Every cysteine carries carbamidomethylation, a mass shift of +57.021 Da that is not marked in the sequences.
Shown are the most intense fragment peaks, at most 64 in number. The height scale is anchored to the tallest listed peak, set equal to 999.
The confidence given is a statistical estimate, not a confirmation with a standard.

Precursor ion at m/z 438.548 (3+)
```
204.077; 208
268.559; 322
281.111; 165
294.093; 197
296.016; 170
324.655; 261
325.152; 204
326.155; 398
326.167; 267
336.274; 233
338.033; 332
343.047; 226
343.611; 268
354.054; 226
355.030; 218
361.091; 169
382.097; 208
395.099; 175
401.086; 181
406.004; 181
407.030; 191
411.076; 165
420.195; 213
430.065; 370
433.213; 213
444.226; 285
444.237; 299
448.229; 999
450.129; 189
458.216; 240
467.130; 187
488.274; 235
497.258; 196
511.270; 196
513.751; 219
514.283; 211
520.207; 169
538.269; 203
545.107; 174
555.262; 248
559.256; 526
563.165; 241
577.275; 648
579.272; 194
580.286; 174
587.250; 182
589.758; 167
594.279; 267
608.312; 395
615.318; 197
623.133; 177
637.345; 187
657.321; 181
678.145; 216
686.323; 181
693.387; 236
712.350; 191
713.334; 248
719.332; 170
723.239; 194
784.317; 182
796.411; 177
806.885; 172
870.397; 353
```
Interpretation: TWRPN[Ammonia-loss]VELCR
Reliability: outside chance
Precursor neutral mass: 1312.622 Da
Peak assignments: 444.237 b3, 448.229 y3, 513.751 y8++, 559.256 y4-H2O, 577.275 y4, 657.321 precursor++, 870.397 y7

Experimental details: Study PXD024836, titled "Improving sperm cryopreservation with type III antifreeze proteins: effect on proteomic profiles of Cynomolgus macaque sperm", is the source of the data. Sample details: organism: Macaca fascicularis; material: sperm. The proteins were cleaved with trypsin. The data come from timsTOF Pro.